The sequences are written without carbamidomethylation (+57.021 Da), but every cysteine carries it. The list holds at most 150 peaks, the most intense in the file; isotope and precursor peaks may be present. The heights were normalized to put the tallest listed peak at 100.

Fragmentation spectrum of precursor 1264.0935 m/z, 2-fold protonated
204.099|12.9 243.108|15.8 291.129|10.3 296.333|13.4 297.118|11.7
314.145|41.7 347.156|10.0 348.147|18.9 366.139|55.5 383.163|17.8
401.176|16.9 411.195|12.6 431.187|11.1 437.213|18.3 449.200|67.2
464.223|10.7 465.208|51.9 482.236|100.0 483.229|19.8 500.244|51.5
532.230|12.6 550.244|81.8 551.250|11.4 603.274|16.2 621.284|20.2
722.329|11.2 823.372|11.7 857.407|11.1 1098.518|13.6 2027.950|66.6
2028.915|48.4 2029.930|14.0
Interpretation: QNASVPSTSAGTTTAASTATTATTGSGQ [0.90]
Elemental formula: C99H167N31O46
Monoisotopic mass: 2526.1681 Da
Error: +1.7 ppm
Share of listed intensity explained: 62%
Backbone bonds with an ion: 12 of 27
Precursor neutral mass: 2526.172 Da
Stretches of unproven order: Q1-N2, P6-A19, G27-Q28
Ions assigned:
204.099,y2
243.108,b2
291.129,y3
297.118,b3-NH3
314.145,b3
347.156,int(STSA)
348.147,y4
383.163,b4-H2O
401.176,b4
431.187,y5-H2O
449.200,y5
482.236,b5-H2O
500.244,b5
532.230,y6-H2O
550.244,y6
551.250,y6 13C
603.274,y7-H2O
621.284,y7
722.329,y8
823.372,y9

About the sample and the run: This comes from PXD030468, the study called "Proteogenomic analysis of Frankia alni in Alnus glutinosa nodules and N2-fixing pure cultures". Derived from Frankia alni. Experimental condition: strain: ACN14a. Cleavage enzyme: trypsin. The instrument used was Q Exactive HF.